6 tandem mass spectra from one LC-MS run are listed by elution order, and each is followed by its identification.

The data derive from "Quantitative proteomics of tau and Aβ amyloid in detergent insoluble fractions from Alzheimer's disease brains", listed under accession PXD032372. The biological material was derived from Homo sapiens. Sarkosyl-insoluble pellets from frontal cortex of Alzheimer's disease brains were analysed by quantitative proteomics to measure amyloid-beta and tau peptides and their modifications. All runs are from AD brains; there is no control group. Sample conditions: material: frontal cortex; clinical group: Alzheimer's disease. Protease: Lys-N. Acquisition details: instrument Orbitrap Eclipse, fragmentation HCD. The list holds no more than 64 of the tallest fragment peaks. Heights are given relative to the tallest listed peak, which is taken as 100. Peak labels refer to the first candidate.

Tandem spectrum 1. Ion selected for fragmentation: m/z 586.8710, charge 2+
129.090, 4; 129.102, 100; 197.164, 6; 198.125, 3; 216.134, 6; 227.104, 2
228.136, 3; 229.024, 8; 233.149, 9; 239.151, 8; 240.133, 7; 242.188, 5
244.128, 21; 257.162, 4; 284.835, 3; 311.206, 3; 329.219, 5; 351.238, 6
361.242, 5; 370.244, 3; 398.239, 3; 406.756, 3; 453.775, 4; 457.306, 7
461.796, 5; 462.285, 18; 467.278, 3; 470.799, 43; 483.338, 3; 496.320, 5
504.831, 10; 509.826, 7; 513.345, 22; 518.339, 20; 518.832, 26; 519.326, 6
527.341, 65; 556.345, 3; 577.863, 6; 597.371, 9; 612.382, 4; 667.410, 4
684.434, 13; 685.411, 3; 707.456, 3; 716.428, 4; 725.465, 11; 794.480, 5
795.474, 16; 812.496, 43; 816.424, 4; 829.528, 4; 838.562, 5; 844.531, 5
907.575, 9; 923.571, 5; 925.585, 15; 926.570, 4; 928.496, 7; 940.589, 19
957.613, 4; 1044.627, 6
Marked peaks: 233.149 (y2 +IT), 361.242 (y3 +K), 716.428 (y6 +NIQ), 844.531 (y7 +K), 957.613 (y8 +I), 1044.627 (y9 +S), 216.134 (b2 +KS), 329.219 (b3 +I), 457.306 (b4 +K), 684.434 (b6 +NI), 812.496 (b7 +Q), 406.756 (b7++), 940.589 (b8 +K), 470.799 (b8++), 527.341 (b9++ +I), 198.125 (b2-H2O), 311.206 (b3-H2O), 667.410 (b6-NH3), 794.480 (b7-H2O), 795.474 (b7-NH3), 398.239 (b7-NH3++), 923.571 (b8-NH3), 461.796 (b8-H2O++), 462.285 (b8-NH3++), 518.339 (b9-H2O++), 518.832 (b9-NH3++), 577.863 (precursor-H2O++), 228.136 (int. NI), 257.162 (int. QK), 370.244 (int. IQK)
Proposed peptide: KSIKNIQKIT
ID confidence: firm

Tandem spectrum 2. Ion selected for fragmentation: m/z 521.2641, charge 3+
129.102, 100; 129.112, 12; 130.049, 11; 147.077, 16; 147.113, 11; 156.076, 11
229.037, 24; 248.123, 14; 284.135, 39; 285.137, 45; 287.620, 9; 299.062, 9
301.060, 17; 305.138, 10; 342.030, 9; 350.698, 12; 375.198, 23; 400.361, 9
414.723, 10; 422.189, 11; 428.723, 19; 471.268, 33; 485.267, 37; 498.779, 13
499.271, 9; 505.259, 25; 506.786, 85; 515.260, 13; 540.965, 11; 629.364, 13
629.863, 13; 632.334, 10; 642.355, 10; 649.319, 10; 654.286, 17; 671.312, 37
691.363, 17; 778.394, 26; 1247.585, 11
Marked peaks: 147.077 (y1 +Q), 248.123 (y2 +T), 505.259 (y4 +KE), 691.363 (y6 +SV), 778.394 (y7 +S), 671.312 (b6), 130.049 (y1-NH3), 654.286 (b6-NH3), 649.319 (b12-NH3++), 515.260 (precursor-H2O+++)
Proposed peptide: KQGQDNLSSVKETQ
ID confidence: good

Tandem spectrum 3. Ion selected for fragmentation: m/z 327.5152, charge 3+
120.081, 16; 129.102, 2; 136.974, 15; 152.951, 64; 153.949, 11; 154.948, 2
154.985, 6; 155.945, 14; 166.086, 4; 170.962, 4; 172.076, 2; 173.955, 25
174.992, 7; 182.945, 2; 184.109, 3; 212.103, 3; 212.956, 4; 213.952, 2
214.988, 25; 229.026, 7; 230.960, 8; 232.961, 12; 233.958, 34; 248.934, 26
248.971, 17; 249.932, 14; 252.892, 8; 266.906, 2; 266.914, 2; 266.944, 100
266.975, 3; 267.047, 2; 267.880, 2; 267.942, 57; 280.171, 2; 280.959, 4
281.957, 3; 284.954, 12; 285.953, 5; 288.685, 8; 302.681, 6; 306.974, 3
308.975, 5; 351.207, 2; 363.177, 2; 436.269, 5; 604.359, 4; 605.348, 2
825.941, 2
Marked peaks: 166.086 (y1 +F), 436.269 (b4), 604.359 (b6 +PA), 302.681 (b6++), 351.207 (b7++ +P), 120.081 (imm(F))
Proposed peptide: KIGHPAPNF
ID confidence: good

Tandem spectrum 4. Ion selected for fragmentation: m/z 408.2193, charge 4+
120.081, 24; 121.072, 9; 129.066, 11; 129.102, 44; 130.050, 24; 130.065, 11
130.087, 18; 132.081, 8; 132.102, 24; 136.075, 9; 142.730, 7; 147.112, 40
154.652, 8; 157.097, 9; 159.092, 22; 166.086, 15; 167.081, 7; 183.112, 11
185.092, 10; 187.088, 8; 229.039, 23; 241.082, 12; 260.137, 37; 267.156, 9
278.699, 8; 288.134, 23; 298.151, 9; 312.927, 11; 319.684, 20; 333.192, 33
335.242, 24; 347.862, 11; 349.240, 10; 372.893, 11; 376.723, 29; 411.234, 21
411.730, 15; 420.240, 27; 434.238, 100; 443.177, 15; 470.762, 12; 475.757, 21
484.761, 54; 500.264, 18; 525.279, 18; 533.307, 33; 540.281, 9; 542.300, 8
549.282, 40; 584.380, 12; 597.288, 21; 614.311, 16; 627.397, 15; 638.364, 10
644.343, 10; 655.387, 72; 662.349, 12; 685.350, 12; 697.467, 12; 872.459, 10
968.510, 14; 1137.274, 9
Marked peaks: 147.112 (y1 +K), 333.192 (y2 +W), 434.238 (y3 +T), 533.307 (y4 +V), 267.156 (y4++), 662.349 (y5 +E), 655.387 (b5), 376.723 (b6++ +P), 420.240 (b7++ +S), 968.510 (b8 +E), 484.761 (b8++), 549.282 (b9++ +E), 129.102 (y1-H2O), 130.087 (y1-NH3), 644.343 (y5-H2O), 638.364 (b5-NH3), 319.684 (b5-NH3++), 411.234 (b7-H2O++), 411.730 (b7-NH3++), 475.757 (b8-H2O++), 540.281 (b9-H2O++), 157.097 (int. PS-CO), 167.081 (int. PS-H2O), 185.092 (int. PS), 260.137 (int. TW-CO), 288.134 (int. TW), 443.177 (int. PSEE), 159.092 (imm(W))
Proposed peptide: KRELQPSEEVTWK
ID confidence: firm

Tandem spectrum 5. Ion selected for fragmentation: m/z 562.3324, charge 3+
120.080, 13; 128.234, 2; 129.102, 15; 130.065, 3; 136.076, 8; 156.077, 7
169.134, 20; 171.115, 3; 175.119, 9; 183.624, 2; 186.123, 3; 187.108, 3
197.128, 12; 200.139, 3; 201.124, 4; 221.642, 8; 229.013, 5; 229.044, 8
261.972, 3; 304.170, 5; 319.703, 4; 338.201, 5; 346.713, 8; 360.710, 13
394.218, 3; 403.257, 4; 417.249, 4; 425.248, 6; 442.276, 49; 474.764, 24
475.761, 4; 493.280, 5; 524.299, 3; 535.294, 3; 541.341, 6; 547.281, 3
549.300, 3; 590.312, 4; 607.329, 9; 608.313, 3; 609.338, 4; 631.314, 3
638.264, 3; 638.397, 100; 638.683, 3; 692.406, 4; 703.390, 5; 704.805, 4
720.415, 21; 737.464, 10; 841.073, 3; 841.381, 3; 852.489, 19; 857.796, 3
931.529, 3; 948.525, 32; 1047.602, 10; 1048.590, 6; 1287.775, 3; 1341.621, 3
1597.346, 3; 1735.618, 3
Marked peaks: 175.119 (y1 +R), 442.276 (y4 +PVA), 221.642 (y4++), 541.341 (y5 +V), 638.397 (y6 +P), 319.703 (y6++), 737.464 (y7 +V), 852.489 (y8 +D), 186.123 (b2 +KG), 394.218 (b4 +HA), 493.280 (b5 +V), 607.329 (b6 +N), 304.170 (b6++), 720.415 (b7 +L), 360.710 (b7++), 417.249 (b8++ +L), 948.525 (b9 +D), 474.764 (b9++), 1047.602 (b10 +V), 524.299 (b10++), 425.248 (y4-NH3), 590.312 (b6-NH3), 703.390 (b7-NH3), 169.134 (int. VP-CO), 197.128 (int. VP)
Proposed peptide: KGHAVNLLDVPVPVAR
ID confidence: firm

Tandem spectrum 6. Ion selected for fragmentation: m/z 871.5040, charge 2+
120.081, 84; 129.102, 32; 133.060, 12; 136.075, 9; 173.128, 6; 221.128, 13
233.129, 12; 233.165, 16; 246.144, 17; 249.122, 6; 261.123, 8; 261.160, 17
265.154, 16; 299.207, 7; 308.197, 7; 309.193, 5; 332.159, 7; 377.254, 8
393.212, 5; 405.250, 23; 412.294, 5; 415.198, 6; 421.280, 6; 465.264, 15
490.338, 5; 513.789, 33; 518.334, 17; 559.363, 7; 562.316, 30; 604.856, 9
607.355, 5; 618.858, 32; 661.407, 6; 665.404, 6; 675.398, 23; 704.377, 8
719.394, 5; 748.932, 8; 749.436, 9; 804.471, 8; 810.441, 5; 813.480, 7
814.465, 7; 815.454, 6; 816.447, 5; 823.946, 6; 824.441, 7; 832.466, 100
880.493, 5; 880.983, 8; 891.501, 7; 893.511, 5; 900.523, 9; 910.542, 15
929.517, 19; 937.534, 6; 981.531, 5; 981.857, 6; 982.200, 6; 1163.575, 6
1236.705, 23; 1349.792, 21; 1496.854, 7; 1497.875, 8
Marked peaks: 133.060 (y1 +N), 246.144 (y2 +L), 393.212 (y3 +F), 813.480 (y7), 910.542 (y8 +P), 607.355 (b7), 832.466 (b10 +PGA), 929.517 (b11 +P), 465.264 (b11++), 513.789 (b12++ +P), 562.316 (b13++ +P), 1236.705 (b14 +L), 618.858 (b14++), 1349.792 (b15 +L), 675.398 (b15++), 1496.854 (b16 +F), 748.932 (b16++), 893.511 (y8-NH3), 804.471 (a10), 233.165 (int. LF-CO), 261.160 (int. LF), 308.197 (int. PPL), 405.250 (int. PPPL), 421.280 (int. PPLL), 518.334 (int. PPPLL), 665.404 (int. PPPLLF), 120.081 (imm(F)), 749.436 (b16++ iso1)
Proposed peptide: KGPGPLGPGAPPPLLFLN
ID confidence: firm